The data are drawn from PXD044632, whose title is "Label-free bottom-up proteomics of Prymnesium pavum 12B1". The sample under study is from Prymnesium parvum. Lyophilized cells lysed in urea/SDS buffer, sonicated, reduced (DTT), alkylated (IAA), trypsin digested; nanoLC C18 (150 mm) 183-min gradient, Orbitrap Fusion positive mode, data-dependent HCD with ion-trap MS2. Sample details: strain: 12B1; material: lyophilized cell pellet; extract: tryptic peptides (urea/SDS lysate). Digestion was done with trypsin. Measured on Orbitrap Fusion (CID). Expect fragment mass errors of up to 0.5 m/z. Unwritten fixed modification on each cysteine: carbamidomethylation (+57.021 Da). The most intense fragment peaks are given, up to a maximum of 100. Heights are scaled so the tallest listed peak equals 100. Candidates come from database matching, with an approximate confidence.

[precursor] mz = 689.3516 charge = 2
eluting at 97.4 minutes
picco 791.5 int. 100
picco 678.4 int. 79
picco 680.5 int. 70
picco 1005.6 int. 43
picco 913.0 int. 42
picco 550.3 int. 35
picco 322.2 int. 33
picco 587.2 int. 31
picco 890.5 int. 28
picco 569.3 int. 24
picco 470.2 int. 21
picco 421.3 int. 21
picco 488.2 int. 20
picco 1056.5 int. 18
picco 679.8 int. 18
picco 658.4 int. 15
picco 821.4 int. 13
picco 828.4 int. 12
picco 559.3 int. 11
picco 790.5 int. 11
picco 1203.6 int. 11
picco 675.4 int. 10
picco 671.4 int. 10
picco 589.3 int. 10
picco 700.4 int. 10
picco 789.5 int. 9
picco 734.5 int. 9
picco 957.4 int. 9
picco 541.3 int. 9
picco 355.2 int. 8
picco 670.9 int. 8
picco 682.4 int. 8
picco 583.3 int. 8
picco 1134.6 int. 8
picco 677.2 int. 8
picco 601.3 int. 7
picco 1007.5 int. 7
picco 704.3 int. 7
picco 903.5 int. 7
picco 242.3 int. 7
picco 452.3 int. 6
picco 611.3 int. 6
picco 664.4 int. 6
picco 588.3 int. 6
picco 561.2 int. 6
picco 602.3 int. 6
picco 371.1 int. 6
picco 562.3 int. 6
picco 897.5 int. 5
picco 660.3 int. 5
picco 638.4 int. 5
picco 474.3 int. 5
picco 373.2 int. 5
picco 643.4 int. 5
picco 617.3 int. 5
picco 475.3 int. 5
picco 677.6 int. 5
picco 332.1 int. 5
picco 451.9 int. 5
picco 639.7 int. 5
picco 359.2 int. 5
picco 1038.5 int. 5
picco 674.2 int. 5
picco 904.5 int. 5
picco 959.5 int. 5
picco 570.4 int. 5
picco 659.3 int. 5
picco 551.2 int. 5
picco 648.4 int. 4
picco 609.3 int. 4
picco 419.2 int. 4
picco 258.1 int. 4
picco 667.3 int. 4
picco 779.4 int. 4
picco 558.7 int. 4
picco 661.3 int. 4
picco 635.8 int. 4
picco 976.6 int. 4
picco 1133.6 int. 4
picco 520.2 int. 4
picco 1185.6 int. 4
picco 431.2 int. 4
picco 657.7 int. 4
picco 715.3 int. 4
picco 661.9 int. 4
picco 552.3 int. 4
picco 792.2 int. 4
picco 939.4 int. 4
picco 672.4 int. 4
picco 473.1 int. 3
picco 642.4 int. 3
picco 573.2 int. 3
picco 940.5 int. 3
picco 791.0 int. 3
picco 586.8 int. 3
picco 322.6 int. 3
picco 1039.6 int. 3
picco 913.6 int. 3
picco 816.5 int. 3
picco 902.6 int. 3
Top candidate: VGSEDVIQEVFR (confidence 99%)
Modifications: none | Molecular formula: C60H96N16O21 | Calculated monoisotopic mass: 1376.6936 Da | Precursor mass error: -3.6 ppm | Explained intensity: 58% | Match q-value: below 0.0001 | Source protein: 1,3-beta-glucan synthase (AB1Y20_002045, A0AB34J7X6) | Protein positions: 1259-1270 | Observed mass: 1376.689 Da | Order not fixed by the main ion series: V1-S3
Annotated peaks:
y2 322.2
y3 421.3
y4 550.3
y5 678.4
y6 791.5
y7 890.5
y8 1005.6
y9 1134.6
b4 373.2
b5 488.2
b6 587.2
b7 700.4
b8 828.4
b9 957.4
b10 1056.5
b11 1203.6
y5-H2O 660.3
b4-H2O 355.2
b5-H2O 470.2
b6-H2O 569.3
b7-H2O 682.4
b9-H2O 939.4
b10-H2O 1038.5
b11-H2O 1185.6
parent-H2O++ 680.5
y4 13C 551.2
b6-H2O 13C 570.4
b6 13C 588.3
b10-H2O 13C 1039.6